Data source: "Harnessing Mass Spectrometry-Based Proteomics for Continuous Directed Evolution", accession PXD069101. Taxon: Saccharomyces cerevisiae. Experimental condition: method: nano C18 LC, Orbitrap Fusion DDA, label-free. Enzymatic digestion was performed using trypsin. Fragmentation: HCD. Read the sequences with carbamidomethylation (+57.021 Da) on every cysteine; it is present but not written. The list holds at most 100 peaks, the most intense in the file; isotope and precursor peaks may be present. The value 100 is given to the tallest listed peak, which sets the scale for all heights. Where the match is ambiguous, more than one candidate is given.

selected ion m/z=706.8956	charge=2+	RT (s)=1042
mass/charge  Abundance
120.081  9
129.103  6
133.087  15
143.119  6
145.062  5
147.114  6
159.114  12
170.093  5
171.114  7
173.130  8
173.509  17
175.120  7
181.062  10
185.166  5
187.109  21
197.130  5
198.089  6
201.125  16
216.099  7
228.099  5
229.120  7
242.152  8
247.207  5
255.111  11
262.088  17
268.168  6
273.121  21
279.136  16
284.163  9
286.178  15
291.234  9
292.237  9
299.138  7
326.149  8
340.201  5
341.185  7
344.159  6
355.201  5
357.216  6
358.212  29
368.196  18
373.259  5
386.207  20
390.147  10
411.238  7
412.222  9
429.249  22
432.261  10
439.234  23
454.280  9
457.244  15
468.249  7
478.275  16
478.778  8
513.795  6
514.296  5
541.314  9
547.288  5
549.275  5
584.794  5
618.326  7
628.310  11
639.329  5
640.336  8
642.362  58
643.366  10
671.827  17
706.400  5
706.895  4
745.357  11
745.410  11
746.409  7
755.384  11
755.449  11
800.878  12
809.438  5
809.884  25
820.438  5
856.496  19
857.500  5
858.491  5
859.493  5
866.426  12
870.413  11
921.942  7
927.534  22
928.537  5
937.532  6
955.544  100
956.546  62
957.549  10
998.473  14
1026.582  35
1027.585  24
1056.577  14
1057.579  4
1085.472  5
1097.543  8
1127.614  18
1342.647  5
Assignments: y1 at 175.120 | y3 at 373.259 | y6 at 642.362 | y7 at 755.449 | y8 at 856.496 | y9 at 927.534 | y10 at 1056.577 | y11 at 1127.614 | b2 at 187.109 | b3 at 286.178 | b4 at 357.216 | b3-H2O at 268.168 | b5-H2O at 468.249 | b7-H2O at 640.336 | a2 at 159.114 | precursor++ at 706.895 | y6 iso1 at 643.366 | y8 iso1 at 857.500 | y9 iso1 at 928.537 | y10 iso1 at 1057.579
Leading candidate: SVVAEATIPGDVVR (99%)
Mass error: +6.8 ppm; Share of listed intensity explained: 21%; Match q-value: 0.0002; Taxon: Saccharomyces cerevisiae; Precursor neutral mass: 1411.777 Da
Probably co-isolated: SGAGLAPLGFSHGLK, charge 2, m/z 706.39; its peaks: b2 at 145.062 | y1 at 147.114 | b3 at 216.099 | b4 at 273.121 | b5 at 386.207 | y4 at 454.280 | b6 at 457.244 | y5 at 541.314 | y7 at 745.410 | y8 at 858.491 | y9 at 955.544 | y10 at 1026.582